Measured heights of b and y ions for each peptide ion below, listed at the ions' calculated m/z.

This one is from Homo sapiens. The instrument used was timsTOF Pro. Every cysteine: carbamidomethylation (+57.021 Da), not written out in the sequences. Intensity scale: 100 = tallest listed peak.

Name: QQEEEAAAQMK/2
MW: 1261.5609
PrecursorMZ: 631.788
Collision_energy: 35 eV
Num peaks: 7
477.249 67 y4
548.286 100 y5
619.323 50 y6
748.366 64 y7
786.326 61 b7
877.408 53 y8
1006.451 61 y9

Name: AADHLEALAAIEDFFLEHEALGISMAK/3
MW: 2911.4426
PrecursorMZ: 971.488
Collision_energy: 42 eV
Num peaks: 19
349.190 73 y3
395.167 82 b4
411.211 96 b8++
436.222 59 y4
508.251 29 b5
528.779 87 y10++
606.328 89 y6
637.294 54 b6
708.331 85 b7
719.412 66 y7
734.359 100 b14++
796.911 49 y14++
892.452 30 b9
963.489 65 b10
1056.551 83 y10
1185.593 79 y11
1203.106 86 y22++
1205.616 28 b12
1445.746 92 y13

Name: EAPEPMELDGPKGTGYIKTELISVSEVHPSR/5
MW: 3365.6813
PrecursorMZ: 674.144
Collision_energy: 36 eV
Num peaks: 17
359.204 25 y3
406.206 43 y7++
496.263 79 y4
555.799 44 y10++
595.331 28 y5
676.862 100 y12++
724.374 36 y6
727.386 49 y13++
791.433 59 y14++
811.406 67 y7
910.474 5 y8
929.507 63 y16++
957.469 33 b18++
958.018 31 y17++
997.506 26 y9
1008.542 31 y18++
1453.765 5 y13

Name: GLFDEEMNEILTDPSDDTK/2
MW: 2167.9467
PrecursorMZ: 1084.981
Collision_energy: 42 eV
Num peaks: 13
363.187 63 y3
433.208 100 b4
565.246 51 y5
662.299 68 y6
691.293 41 b6
777.326 43 y7
822.334 32 b7
878.374 60 y8
991.458 42 y9
1065.419 53 b9
1104.542 60 y10
1178.503 33 b10
1507.662 38 b13

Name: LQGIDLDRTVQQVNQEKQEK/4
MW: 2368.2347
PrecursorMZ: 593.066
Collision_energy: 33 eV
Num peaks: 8
532.309 42 y4
661.352 56 y5
789.410 27 y6
903.453 47 y7
921.987 56 y15++
979.500 100 y16++
1002.521 53 y8
1130.580 54 y9

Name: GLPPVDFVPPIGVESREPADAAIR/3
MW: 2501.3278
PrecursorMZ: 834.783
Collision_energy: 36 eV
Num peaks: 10
430.277 87 y4
464.287 69 b5
543.289 19 y10++
579.314 43 b6
726.382 33 b7
825.451 48 b8
839.450 100 y16++
1118.092 27 y21++
1166.618 56 y22++
1417.773 6 b14

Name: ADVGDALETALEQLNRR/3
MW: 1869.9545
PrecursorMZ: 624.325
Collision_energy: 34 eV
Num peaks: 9
408.228 50 y6++
458.188 10 b5
550.812 69 y9++
615.333 54 y10++
686.406 37 y5
707.394 33 y12++
793.418 100 y14++
842.952 43 y15++
900.466 16 y16++

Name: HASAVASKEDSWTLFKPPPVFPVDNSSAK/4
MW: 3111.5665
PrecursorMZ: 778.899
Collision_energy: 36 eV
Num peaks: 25
153.095 6 y3++
209.103 78 b2
409.206 75 y8++
466.241 49 b5
482.740 50 y9++
498.741 75 b10++
506.257 72 y5
537.278 39 b6
542.257 77 b11++
621.284 36 y6
624.310 73 b7
629.327 43 y12++
635.297 40 b12++
677.854 100 y13++
720.352 50 y7
752.405 54 b8
815.897 52 b15++
817.405 77 y8
879.944 80 b16++
881.448 41 b9
922.501 27 y17++
964.473 54 y9
1059.057 79 y19++
1148.592 61 b21++
1160.595 34 y11

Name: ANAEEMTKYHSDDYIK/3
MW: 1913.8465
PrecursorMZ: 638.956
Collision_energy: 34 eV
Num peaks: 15
260.197 71 y2
439.206 91 y7++
538.287 71 y4
584.785 94 y9++
635.309 9 y10++
653.314 48 y5
740.346 89 y6
765.351 81 y12++
829.872 93 y13++
865.391 93 y14++
877.405 38 y7
922.412 100 y15++
1040.468 51 y8
1168.563 76 y9
1269.611 54 y10